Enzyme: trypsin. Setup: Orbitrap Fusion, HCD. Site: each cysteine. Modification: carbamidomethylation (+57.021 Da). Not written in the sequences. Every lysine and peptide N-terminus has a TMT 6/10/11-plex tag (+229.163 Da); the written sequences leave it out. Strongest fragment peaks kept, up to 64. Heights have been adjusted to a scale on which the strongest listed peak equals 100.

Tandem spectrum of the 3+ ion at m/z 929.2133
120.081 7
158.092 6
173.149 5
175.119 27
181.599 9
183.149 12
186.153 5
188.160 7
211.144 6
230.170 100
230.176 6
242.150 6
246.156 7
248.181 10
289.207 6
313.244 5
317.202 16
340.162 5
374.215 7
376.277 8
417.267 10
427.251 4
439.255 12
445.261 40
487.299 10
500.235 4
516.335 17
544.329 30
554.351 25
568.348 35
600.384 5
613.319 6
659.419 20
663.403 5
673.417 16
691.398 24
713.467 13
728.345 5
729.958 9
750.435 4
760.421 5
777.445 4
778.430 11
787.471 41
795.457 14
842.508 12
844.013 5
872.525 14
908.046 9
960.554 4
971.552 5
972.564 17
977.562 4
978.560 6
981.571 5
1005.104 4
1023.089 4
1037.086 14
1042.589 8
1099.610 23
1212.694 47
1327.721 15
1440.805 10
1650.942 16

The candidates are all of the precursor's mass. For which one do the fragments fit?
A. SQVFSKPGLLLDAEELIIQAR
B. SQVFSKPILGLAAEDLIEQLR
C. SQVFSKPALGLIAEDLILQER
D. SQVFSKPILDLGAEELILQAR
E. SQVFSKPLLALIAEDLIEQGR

(D)

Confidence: 99%
Fragment matches: 175.119 [y1] | 246.156 [y2] | 374.215 [y3] | 487.299 [y4] | 600.384 [y5] | 713.467 [y6] | 842.508 [y7] | 971.552 [y8] | 1042.589 [y9] | 1099.610 [y10] | 1212.694 [y11] | 1327.721 [y12] | 1440.805 [y13] | 777.445 [y14^2+] | 1650.942 [y15] | 317.202 [b1] | 445.261 [b2] | 544.329 [b3] | 691.398 [b4] | 778.430 [b5] | 568.348 [b6^2+] | 673.417 [b8^2+] | 729.958 [b9^2+] | 787.471 [b10^2+] | 844.013 [b11^2+] | 872.525 [b12^2+] | 908.046 [b13^2+] | 972.564 [b14^2+] | 1037.086 [b15^2+] | 158.092 [y1-NH3] | 427.251 [b2-H2O] | 760.421 [b5-H2O] | 289.207 [a1] | 417.267 [a2] | 516.335 [a3] | 663.403 [a4] | 750.435 [a5] | 183.149 [int. PI-CO] | 211.144 [int. PI] | 242.150 [int. LQ] | 439.255 [int. PILD] | 120.081 [immonium F] | 230.170 [intact tag]